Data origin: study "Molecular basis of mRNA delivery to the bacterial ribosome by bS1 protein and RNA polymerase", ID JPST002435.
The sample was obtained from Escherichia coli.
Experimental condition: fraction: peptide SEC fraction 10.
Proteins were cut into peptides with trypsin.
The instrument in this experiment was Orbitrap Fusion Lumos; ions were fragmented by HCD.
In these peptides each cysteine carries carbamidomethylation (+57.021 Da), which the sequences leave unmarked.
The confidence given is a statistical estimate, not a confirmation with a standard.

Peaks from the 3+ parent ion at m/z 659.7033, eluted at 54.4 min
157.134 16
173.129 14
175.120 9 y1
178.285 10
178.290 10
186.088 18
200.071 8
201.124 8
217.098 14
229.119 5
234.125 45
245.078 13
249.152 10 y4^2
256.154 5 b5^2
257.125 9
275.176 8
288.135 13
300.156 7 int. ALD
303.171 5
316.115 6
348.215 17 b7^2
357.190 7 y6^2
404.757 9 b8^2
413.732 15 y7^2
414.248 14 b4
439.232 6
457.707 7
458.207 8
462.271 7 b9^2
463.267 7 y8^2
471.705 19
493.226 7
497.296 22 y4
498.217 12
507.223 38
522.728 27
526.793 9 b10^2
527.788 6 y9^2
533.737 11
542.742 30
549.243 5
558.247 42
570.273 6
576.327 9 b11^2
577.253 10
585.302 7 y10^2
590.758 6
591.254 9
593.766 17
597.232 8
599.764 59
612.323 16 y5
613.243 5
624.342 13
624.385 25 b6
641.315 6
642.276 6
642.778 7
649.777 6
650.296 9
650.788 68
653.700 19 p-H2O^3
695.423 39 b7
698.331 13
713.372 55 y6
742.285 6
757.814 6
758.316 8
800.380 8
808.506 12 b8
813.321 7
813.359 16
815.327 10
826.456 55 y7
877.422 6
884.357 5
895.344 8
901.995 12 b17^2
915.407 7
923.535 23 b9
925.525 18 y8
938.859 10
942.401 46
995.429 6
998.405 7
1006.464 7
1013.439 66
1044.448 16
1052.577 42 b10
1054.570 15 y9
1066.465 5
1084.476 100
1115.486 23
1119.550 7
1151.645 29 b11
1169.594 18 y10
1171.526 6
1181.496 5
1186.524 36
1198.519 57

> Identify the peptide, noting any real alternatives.
  RGSLPIALDEVITDGHKR [0.99]

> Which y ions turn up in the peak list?
y1, y4, y5, y6, y7, y8, y9 and y10.